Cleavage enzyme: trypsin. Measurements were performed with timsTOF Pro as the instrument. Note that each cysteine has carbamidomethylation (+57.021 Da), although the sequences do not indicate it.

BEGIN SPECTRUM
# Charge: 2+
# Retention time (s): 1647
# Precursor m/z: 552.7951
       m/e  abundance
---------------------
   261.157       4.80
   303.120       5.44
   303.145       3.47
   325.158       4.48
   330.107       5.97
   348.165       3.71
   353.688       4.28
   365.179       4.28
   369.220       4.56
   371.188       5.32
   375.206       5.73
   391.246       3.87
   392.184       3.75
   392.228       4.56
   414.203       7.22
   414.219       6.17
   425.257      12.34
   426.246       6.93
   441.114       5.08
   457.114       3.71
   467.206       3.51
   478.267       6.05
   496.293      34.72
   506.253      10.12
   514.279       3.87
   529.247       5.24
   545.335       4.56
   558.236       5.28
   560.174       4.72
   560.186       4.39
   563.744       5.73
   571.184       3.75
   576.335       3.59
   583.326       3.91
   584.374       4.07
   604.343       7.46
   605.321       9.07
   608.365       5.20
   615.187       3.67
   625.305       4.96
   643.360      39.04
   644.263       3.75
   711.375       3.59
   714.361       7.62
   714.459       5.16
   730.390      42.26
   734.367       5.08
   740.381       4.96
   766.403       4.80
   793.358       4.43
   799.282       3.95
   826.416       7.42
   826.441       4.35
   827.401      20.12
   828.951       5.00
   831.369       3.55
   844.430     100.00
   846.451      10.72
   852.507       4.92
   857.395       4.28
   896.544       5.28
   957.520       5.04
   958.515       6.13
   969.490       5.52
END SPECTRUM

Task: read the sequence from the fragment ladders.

Since the precursor at m/z 552.7951 has charge 2+, its neutral mass is 1103.576 Da.

y series, read from the C-terminus, beginning at water plus a proton (19.018):
y? 425.257: +406.239 = a gap that this step does not resolve
y? 496.293: +71.036 = A
y? 643.360: +147.067 = F
y? 730.390: +87.030 = S
y? 844.430: +114.040 = N
y? 957.520: +113.090 = L/I
MH+ - last y ion: 147.06 = F

Putting the steps together: FLNSFA<406.239>. This is not a full sequence. I and L are not distinguished.

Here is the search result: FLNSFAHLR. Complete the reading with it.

406.239 Da is HLR, whose residues add up to 406.244.
The whole peptide comes to 1103.588 Da, against 1103.576 measured.

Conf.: 99%
Fragment matches: 425.26 y3, 496.29 y4, 643.36 y5, 730.39 y6, 844.43 y7, 957.52 y8, 261.16 b2, 826.42 y7-18, 827.40 y7-17, 414.20 y7-17^2+